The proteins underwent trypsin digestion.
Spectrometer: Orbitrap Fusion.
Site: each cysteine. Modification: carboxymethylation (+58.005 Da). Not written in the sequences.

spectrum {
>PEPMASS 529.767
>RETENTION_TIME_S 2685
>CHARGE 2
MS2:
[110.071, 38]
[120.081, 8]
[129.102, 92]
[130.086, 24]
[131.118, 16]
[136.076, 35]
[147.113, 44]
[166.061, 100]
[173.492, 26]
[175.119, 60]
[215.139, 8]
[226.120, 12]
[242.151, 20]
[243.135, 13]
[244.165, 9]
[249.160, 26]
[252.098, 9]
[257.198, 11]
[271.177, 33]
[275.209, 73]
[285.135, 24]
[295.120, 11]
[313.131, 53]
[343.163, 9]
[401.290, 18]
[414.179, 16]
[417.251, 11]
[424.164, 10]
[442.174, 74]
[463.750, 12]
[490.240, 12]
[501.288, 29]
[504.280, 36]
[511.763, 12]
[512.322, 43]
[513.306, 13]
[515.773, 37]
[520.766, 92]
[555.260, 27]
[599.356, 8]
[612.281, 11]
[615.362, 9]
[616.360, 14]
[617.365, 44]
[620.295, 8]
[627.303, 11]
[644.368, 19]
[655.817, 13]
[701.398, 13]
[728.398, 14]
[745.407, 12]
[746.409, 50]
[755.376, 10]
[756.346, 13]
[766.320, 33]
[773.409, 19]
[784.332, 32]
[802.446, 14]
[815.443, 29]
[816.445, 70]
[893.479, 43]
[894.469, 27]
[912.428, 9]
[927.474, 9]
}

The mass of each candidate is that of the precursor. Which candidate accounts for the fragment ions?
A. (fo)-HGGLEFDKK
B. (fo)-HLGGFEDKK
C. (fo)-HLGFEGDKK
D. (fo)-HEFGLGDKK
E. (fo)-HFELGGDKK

Option E, (fo)-HFELGGDKK. The number of matched b and y ions is 6 for A, 6 for B, 7 for C, 9 for D and 13 for E.

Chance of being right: 90%
Fragment ions: 110.07 -> imm H | 120.08 -> imm F | 129.10 -> y(1)-H2O | 130.09 -> y(1)-NH3 | 147.11 -> y(1) | 166.06 -> b(1) | 215.14 -> internal EL-CO | 243.14 -> internal EL | 257.20 -> y(2)-H2O | 275.21 -> y(2) | 285.14 -> a(2) | 295.12 -> b(2)-H2O | 313.13 -> b(2) | 343.16 -> internal LGGD | 414.18 -> a(3) | 424.16 -> b(3)-H2O | 442.17 -> b(3) | 504.28 -> y(5) | 520.77 -> p-H2O++ | 555.26 -> b(4) | 599.36 -> y(6)-H2O | 612.28 -> b(5) | 617.37 -> y(6) | 728.40 -> y(7)-H2O | 746.41 -> y(7) | 766.32 -> b(7)-H2O | 784.33 -> b(7) | 893.48 -> y(8) | 912.43 -> b(8)